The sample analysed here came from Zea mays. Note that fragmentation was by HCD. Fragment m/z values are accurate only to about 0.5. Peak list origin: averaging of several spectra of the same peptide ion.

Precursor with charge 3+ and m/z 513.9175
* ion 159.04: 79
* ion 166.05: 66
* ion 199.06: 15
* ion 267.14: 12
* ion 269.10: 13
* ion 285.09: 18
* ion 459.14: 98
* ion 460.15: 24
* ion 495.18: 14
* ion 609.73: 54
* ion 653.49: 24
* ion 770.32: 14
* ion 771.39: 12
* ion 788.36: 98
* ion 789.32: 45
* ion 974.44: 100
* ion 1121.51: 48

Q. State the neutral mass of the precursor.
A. Evaluating 3 × (m/z − 1.00728) gives 1538.731 Da.

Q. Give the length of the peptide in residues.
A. 12 residues long.

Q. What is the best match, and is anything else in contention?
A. FSSPFWESIFHR
How sure: 0.99
Lower-ranked matches: none in contention

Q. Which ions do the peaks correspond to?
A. 974.44 = y7+, 459.14 = y3+, 788.36 = y6+, 159.04 = Imm-W, 609.73 = y9++, 1121.51 = y8+, 789.32 = y6+ 13C, 460.15 = y3+ 13C, 653.49 = y10++, 770.32 = y6-H2O+

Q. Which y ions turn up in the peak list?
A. y3, y6, y7, y8, y9 and y10.

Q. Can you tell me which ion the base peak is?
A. Ion y7+ is the peak at m/z 974.44: the last 7 residues (WESIFHR), charge 1+.

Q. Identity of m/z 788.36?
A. m/z 788.36 corresponds to y6+, i.e. the last 6 residues (ESIFHR), charge 1+.